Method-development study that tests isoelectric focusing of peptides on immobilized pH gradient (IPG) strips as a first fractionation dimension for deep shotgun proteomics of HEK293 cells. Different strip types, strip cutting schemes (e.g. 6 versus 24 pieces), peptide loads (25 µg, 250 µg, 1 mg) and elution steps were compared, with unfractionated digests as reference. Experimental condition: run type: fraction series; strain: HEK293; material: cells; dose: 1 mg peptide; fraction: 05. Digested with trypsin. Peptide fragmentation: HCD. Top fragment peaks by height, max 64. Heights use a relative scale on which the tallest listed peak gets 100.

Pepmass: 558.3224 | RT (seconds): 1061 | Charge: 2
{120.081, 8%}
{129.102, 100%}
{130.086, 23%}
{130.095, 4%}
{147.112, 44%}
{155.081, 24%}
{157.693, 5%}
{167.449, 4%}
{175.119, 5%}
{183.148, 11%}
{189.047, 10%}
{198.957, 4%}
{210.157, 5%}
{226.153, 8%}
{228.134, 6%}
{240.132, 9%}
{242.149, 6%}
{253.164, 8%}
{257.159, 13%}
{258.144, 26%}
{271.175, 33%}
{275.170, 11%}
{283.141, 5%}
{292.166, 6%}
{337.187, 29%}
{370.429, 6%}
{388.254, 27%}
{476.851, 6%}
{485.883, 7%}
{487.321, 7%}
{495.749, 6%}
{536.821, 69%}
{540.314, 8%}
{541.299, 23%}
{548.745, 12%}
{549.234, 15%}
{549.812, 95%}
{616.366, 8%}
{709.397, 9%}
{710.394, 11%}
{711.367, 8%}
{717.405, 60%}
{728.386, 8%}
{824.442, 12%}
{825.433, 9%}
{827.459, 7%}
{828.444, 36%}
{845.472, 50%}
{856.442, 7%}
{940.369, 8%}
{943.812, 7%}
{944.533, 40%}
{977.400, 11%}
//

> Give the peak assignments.
y1 at 147.112; y2 at 275.170; y3 at 388.254; y4 at 487.321; y5 at 616.366; y6 at 717.405; y7 at 845.472; y8 at 944.533; b2 at 271.175; b6 at 728.386; y1-H2O at 129.102; y1-NH3 at 130.086; y2-H2O at 257.159; y2-NH3 at 258.144; y7-H2O at 827.459; y7-NH3 at 828.444; b2-H2O at 253.164; b6-NH3 at 711.367; b7-NH3 at 824.442; prec-NH3(2+) at 549.812; int. VQ at 228.134; int. LQ at 242.149

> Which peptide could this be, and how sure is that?
[+43.0058]-KVQTEVLQK
Posterior probability: 99%

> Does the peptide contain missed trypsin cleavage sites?
Uncut after K1; total 1.

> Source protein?
Probable rRNA-processing protein EBP2 (EBNA1BP2, Q99848), residues 179 to 187.